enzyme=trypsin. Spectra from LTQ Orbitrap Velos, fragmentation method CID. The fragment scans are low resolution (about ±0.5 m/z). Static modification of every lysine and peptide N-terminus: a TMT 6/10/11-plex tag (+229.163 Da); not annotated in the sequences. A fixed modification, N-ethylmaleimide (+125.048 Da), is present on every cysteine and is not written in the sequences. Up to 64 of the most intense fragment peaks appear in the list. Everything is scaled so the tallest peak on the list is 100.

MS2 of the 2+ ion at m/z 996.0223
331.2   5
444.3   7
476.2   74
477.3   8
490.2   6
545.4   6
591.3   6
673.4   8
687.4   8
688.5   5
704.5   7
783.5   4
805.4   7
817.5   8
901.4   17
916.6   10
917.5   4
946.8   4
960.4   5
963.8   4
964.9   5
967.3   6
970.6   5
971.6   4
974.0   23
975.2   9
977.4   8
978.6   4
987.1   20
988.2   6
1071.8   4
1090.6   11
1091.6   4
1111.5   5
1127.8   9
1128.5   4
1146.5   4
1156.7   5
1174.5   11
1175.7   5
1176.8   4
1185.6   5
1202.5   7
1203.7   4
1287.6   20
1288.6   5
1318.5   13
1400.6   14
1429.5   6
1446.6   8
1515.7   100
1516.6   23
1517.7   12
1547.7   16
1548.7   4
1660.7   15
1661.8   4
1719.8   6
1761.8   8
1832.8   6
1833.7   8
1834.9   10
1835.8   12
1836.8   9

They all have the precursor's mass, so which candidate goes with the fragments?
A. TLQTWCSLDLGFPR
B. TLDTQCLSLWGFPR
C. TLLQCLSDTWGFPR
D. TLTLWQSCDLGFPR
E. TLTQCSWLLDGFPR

The peptide is TLTQCSWLLDGFPR (E).

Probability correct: 0.99
Peak assignments: 476.2: y4, 591.3: y5, 704.5: y6, 817.5: y7, 1090.6: y9, 1318.5: y10, 1446.6: y11, 1547.7: y12, 1660.7: y13, 331.2: b1, 444.3: b2, 545.4: b3, 673.4: b4, 901.4: b5, 1174.5: b7, 1287.6: b8, 1400.6: b9, 1515.7: b10, 1719.8: b12, 687.4: y6-NH3, 1429.5: y11-NH3, 1156.7: b7-H2O, 960.4: a6, 1146.5: a7, 987.1: parent-H2O++, 477.3: y4 M+1, 1091.6: y9 M+1, 1175.7: b7 M+1, 1288.6: b8 M+1, 1516.6: b10 M+1, 1548.7: y12 M+1, 1661.8: y13 M+1